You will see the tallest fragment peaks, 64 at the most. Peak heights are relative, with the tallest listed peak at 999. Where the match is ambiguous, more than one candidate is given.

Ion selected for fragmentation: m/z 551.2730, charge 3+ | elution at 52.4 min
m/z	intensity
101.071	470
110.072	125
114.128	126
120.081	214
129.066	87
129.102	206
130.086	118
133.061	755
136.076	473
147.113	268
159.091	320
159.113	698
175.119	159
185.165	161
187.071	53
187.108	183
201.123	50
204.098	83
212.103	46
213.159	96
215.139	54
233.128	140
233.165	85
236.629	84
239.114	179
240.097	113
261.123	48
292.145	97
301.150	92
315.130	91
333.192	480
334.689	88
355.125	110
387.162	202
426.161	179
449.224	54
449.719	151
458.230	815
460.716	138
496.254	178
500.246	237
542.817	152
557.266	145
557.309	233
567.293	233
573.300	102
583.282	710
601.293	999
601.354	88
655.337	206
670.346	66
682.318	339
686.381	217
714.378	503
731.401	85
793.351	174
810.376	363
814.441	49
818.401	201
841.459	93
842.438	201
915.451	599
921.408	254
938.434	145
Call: DRDITLQQDAYWK
P(correct): 0.99
PTMs: none
Molecular formula: C73H110N20O24
Precursor error: -1.8 ppm
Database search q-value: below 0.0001
Protein match: Microtubule-associated protein 1A (Map1a, Q9QYR6)
Annotation: Imm-Q at 101.071; y(1)-H2O at 129.102; y(1)-NH3 at 130.086; Imm-Y at 136.076; y(1) at 147.113; Imm-W at 159.091; int DA at 187.071; int IT at 215.139; b(5)-H2O^2 at 292.145; b(5)^2 at 301.150; int QDA at 315.130; y(2) at 333.192; b(3) at 387.162; y(7)-H2O^2 at 460.716; y(3) at 496.254; b(4) at 500.246; y(4) at 567.293; a(5) at 573.300; b(5)-H2O at 583.282; b(5) at 601.293; y(5) at 682.318; a(6) at 686.381; b(6) at 714.378; y(6)-NH3 at 793.351; y(6) at 810.376; a(7) at 814.441; b(7) at 842.438; y(7)-NH3 at 921.408; y(7) at 938.434

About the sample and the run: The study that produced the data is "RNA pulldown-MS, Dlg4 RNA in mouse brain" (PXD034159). The sample analysed here came from Mus musculus. Recorded for this sample: material: brain lysate; extract: RNA pulldown eluate (biotin elution). The peptides come from proteins digested with trypsin. Acquisition instrument: Q Exactive HF.